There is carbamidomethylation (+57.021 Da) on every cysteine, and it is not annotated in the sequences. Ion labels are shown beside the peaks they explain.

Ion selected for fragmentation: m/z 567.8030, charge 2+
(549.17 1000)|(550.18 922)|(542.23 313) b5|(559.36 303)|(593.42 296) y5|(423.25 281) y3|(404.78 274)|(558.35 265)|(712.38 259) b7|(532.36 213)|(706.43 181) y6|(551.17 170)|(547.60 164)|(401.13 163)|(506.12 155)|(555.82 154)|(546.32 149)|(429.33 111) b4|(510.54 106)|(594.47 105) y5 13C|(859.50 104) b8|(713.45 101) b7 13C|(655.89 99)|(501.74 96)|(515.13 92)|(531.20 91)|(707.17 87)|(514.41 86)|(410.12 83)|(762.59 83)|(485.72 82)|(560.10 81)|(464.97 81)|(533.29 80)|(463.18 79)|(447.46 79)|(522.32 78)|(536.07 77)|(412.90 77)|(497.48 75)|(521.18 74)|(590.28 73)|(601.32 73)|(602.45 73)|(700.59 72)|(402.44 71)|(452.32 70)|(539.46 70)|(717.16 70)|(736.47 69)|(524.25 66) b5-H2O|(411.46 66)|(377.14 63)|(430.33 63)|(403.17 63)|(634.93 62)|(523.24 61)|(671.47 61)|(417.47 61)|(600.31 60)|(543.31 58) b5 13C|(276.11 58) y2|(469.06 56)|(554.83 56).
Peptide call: [Gln->pyro-Glu]-QM[Oxidation]GLLGLFTR
Posterior probability: 0.98
Alternatives: none
Modified residues: cyclisation to pyroglutamate on the N-terminus and oxidation on M2
Chemical formula: C51H83N13O14S
Calculated mass: 1133.5903 Da
Precursor error: +1.0 ppm
Explained intensity: 22%
Backbone bonds with an ion: 4 of 9
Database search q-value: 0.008
From protein: Uncharacterized protein (KP509_26G063400, A0A8T2RP52)
Protein positions: 318-327
Taxon: Ceratopteris richardii
Neutral mass: 1133.591 Da
Stretches of unproven order: Q1-L4, G6-L7, T9-R10

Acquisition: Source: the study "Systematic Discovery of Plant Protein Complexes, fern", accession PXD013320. In terms of species, the sample is from Ceratopteris richardii. Sample conditions: run type: fraction series; material: frond extract; extract: native extract, size exclusion chromatography. Proteolysis: trypsin. Which instrument? Orbitrap Fusion. Fragment masses are of low resolution, good to about 0.5 m/z.